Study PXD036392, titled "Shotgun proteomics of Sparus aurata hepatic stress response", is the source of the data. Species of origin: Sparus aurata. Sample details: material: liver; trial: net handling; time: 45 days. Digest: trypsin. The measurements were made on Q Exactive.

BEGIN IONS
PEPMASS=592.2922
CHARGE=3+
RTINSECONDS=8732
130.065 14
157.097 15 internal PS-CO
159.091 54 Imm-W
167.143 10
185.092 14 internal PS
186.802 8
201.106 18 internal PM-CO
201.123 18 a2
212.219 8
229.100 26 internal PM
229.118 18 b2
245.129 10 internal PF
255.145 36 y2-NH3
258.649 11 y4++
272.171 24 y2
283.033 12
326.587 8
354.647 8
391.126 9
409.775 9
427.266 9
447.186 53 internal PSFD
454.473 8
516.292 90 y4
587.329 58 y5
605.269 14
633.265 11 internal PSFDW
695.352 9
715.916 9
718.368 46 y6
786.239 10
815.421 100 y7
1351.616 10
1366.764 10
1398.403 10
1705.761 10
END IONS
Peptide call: LDVPSFDWPMAPFPR (prob. 0.90)
Modified residues: none | Share of listed intensity explained: 76% | Cleavages seen: 6 of 14 | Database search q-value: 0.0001 | Species: Sparus aurata | Observed mass: 1773.855 Da